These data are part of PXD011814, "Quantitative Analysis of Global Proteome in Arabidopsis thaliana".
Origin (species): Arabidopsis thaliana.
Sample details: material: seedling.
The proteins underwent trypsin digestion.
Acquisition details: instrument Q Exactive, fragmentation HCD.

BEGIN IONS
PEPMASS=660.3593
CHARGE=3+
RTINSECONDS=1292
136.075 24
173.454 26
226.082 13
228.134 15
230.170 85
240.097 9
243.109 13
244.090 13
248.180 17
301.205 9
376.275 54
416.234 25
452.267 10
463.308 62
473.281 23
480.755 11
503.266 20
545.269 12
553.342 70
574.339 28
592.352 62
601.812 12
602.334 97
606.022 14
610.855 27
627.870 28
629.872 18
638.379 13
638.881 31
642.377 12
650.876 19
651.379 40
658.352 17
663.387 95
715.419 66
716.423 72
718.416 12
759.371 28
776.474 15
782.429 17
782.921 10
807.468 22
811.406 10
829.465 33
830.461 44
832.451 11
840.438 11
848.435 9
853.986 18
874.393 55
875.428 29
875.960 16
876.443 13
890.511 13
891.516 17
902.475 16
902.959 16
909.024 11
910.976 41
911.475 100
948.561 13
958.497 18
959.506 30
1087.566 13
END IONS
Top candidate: (+229.16)-ADEVDDWGK(+229.16)EK(+229.16) - 99%
Molecular formula: C79[13C]12H142N17[15N]3O28
Theoretical neutral mass: 1978.0616 Da
Precursor error: -2.8 ppm
Matched intensity: 20%
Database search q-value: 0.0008
Residues whose order the peaks leave open: E3-D5, W7-E10
Explained peaks: 230.170: cleaved tag, 301.205: b1, 376.275: y1, 416.234: b2, 553.342: y5 2+, 610.855: y6 2+, 759.371: b5, 782.429: y9 2+, 874.393: b6